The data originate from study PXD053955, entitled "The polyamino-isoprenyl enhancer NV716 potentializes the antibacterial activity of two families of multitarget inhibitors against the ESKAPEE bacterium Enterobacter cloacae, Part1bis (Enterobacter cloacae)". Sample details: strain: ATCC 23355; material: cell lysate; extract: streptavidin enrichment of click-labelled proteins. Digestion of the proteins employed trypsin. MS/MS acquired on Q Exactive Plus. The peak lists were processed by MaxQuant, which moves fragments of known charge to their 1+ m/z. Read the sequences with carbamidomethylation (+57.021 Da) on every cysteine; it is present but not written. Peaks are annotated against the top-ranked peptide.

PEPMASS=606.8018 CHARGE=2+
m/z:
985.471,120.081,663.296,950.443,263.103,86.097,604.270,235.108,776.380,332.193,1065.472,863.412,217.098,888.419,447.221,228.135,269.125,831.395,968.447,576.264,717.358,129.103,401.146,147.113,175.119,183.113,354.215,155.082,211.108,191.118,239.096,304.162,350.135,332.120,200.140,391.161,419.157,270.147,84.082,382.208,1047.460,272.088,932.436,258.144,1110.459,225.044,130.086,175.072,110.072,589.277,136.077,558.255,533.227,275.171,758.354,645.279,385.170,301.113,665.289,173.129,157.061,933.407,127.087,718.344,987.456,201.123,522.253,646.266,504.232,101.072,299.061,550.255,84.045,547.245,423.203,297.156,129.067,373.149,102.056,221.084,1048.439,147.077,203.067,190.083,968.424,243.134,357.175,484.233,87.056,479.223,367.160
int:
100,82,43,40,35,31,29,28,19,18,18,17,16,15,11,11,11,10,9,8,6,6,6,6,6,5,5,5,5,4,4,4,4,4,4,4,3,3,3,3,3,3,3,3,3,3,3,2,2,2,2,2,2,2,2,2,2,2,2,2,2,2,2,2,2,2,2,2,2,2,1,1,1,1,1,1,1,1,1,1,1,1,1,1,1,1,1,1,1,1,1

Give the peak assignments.
175.119	y1 +R
304.162	y2 +E
547.245	y4 +NE
604.270	y5 +G
717.358	y6 +I
831.395	y7 +N
888.419	y8 +G
985.471	y9 +P
228.135	b2 +IN
382.208	b4 +PG
968.447	y9-NH3
484.233	y9-H2O^2
211.108	b2-NH3
479.223	b5-NH3
200.140	a2
354.215	a4
269.125	int. NPG
301.113	int. GNE
84.045	Imm-E-H2O
86.097	Imm-L/I
87.056	Imm-N
102.056	Imm-E

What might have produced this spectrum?
INPGNIGNEER (secure, 99%)

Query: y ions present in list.
y1, y2, y4, y5, y6, y7, y8 and y9.

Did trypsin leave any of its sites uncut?
No.

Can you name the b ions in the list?
b2 and b4.

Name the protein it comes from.
4-hydroxy-3-methylbut-2-en-1-yl diphosphate synthase (flavodoxin) (ispG, A0AB37VL65), residues 107 to 117.